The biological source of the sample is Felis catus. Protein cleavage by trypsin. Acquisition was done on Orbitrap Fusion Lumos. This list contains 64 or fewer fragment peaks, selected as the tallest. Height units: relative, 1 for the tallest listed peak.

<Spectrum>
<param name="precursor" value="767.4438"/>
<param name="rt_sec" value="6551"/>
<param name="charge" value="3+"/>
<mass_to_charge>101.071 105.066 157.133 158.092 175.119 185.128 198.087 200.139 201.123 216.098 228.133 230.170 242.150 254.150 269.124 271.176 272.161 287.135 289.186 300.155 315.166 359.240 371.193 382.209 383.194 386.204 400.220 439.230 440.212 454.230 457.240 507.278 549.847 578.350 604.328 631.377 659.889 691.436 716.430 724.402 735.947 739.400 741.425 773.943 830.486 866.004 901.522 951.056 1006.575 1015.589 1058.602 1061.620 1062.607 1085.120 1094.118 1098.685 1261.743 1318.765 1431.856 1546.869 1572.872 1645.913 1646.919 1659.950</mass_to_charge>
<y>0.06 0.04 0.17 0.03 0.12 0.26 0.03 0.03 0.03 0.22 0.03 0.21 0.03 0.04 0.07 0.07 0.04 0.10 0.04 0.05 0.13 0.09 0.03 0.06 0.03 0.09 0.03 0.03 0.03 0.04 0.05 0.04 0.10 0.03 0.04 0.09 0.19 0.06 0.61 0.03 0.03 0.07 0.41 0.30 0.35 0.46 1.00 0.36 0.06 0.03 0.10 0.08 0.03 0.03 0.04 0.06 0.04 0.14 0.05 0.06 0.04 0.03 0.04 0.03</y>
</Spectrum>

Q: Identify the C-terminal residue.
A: R (arginine).

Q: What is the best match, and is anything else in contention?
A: IASQVAALDLGYK(+229.16)PGVEAIR
Conf.: 99%
Alternatives: none

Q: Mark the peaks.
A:
  175.12 y1
  359.24 y3
  741.43 y7
  1098.69 y8
  549.85 y8++
  1261.74 y9
  631.38 y9++
  1318.77 y10
  659.89 y10++
  1431.86 y11
  716.43 y11++
  1546.87 y12
  773.94 y12++
  1659.95 y13
  830.49 y13++
  866.00 y14++
  901.52 y15++
  951.06 y16++
  1058.60 y18++
  1094.12 y19++
  185.13 b2
  272.16 b3
  400.22 b4
  158.09 y1-NH3
  271.18 y2-NH3
  724.40 y7-NH3
  1006.58 y17-NH3++
  1085.12 y19-H2O++
  254.15 b3-H2O
  382.21 b4-H2O
  383.19 b4-NH3
  157.13 a2
  198.09 SQ-H2O internal
  200.14 QV-CO internal
  216.10 SQ internal
  228.13 QV internal
  242.15 VAA internal
  269.12 ASQ-H2O internal
  287.14 ASQ internal
  300.16 ALD internal
  315.17 SQV internal
  371.19 AALD internal
  386.20 ASQV internal
  454.23 PGVEA internal
  578.35 GYK(+229.16) internal
  691.44 LGYK(+229.16) internal
  101.07 immonium Q
  230.17 cleaved tag